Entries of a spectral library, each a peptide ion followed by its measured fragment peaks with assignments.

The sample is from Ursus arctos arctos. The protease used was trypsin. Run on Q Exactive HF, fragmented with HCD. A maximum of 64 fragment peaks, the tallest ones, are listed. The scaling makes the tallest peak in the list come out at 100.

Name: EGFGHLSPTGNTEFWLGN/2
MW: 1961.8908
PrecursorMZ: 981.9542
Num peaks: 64
136.076 5
147.113 3
159.077 3 a2
159.092 45 immonium W
171.112 4 int. LG
173.056 4 y2-17
190.083 7 y2
244.166 8
255.150 4
270.109 3
272.177 11 int. WL-28
300.170 7 int. WL
302.192 7
302.235 5
303.167 7 y3
306.163 4 int. FW-28
329.128 5
334.154 8 int. FW
341.219 7
357.192 3 int. WLG
489.247 6 y4
510.213 4 b5-18
528.221 4 b5
549.245 3
582.264 4
590.772 8 b12-18(2+)
599.775 6 b12(2+)
600.268 5 int. PTGNTE
613.315 5 a6
619.270 5
623.302 5 b6-18
641.298 13 b6
646.286 3
655.300 11 b13-18(2+)
655.790 5 b13-17(2+)
664.301 8 b13(2+)
692.321 4
696.535 3
710.325 13 b7-18
728.338 17 b7
737.827 3 b14(2+)
747.329 4
821.869 3 b15-18(2+)
822.376 4 b15-18(2+) iso1
830.874 6 b15(2+)
926.441 4 b9
941.454 3
963.496 100
1079.479 3 b11-18
1097.491 6 b11
1133.530 3
1256.690 3
1309.589 9 b13-18
1310.561 5 b13-17
1327.599 15 b13
1403.744 3
1404.729 3
1428.642 4
1429.618 4
1446.659 5 a14
1456.663 9 b14-18
1457.638 7 b14-17
1474.665 27 b14
1660.755 4 b15
Estimated confidence: 0.99

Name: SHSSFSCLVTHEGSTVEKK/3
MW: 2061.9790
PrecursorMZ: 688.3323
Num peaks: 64
147.113 16 y1
152.082 6
166.061 6
167.093 7
175.119 6
179.093 6
195.088 11
197.104 15 a2
203.031 6
207.089 7 b2-18
208.072 17
219.113 24
225.098 100 b2
239.114 5 int. TH
240.134 14 int. EK-18
258.145 6 int. EK
264.111 5
267.115 11
269.113 6
275.208 21 y2
294.120 10 b3-18
304.130 5
312.130 15 b3
330.094 6
386.243 4 y3-18
387.115 7
404.253 5 y3
507.765 9 y9(2+)
537.765 8
558.293 7 y10(2+)
659.329 4 y18(3+)
682.334 7 p-18(3+)
712.318 5
718.380 5
736.275 9 b7
740.331 5
748.423 20 y7
759.388 7 y14(2+)
771.847 4 b15-18(2+)
808.419 5
821.369 6 b16-18(2+)
832.929 5 y15(2+)
841.354 6
849.359 13 b8
859.462 6 y8-18
876.439 14 y16(2+)
877.464 22 y8
894.907 5 b17(2+)
910.945 7 y17-18(2+)
918.471 10
919.952 32 y17(2+)
937.466 10
948.427 7 b9
1014.521 20 y9
1031.491 6
1032.552 5
1074.526 7
1078.480 7
1079.477 8
1080.481 9
1091.489 6
1115.570 30 y10
1214.631 9 y11
1564.714 7
Estimated confidence: 0.99

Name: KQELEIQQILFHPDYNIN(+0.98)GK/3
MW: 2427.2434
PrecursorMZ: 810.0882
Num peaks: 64
173.129 26
175.119 12
183.150 23
199.181 40 int. IL-28
201.124 11
204.134 58 y2
211.144 15
227.176 16 int. IL
239.151 16 b2-18
240.134 19 b2-17
243.133 13 int. EL
248.160 11
258.108 17 int. QE
270.109 49
282.181 12
307.143 14
319.161 41 y3
321.177 17
371.191 14 int. QEL
490.192 18 int. PDYN
499.283 14 b4
565.299 14
573.289 18
603.276 15 y10(2+)
628.336 20 b5
664.354 21
705.836 11
709.350 21 y6
718.306 16 int. PDYNIN(+0.98)
735.919 19
736.423 22
741.419 20 b6
742.393 12
778.375 12
802.402 10
824.385 10 y7
859.431 20
864.470 26
869.475 14 b7
878.417 12
903.425 14 y8-18
904.417 12 y8-17
907.423 16
912.409 11
921.432 100 y8
951.481 11
958.454 12
979.497 41
997.534 27 b8
1007.473 12
1040.479 12 y9-18
1058.487 24 y9
1110.628 16 b9
1165.572 20
1205.553 24 y10
1223.698 16 b10
1227.557 23
1279.611 13
1318.654 19 y11
1340.627 16
1370.771 13 b11
1394.639 32
1431.734 10 y12
1507.801 11 b12
Estimated confidence: 0.99

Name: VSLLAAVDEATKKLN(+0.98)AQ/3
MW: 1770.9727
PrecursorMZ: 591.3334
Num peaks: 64
129.102 70
130.050 29 y1-17
130.086 24
133.086 50
136.076 92
143.082 17 int. AA
143.118 30
147.077 70 y1
147.113 29
155.070 20
159.113 62 a2
173.128 52 int. SL-28
175.119 40
185.129 41 int. LA
187.108 60 b2
199.181 60 int. LL-28
201.087 22 y2-17
201.123 58 int. SL
218.113 57 y2
227.175 31 int. LL
230.151 19 int. TK
233.165 18
242.150 16 int. AAV
244.166 27
245.077 20 int. DE
256.166 46 int. LAA
258.145 17
282.182 93 b3-18
286.139 21 int. AVD
289.162 17
298.214 25 int. LLA
302.213 31
314.207 43 int. SLL
333.140 17 y3
402.247 26
446.227 20 y4
501.315 35
574.320 86 y5
598.331 20
609.324 22 y11(2+)
644.840 56 y12(2+)
657.393 16
673.356 16
679.869 20
680.363 100 y13(2+)
702.419 21 y6
736.904 51 y14(2+)
737.397 35
786.434 35 y7-17
793.450 18 y15(2+)
803.460 31 y7
807.407 20
836.961 33 y16(2+)
874.497 35 y8
901.467 21
972.487 21
1000.536 17
1003.544 22 y9
1071.569 28
1118.574 62 y10
1142.602 31
1143.629 19
1217.628 21 y11
1288.663 19 y12
Estimated confidence: 0.98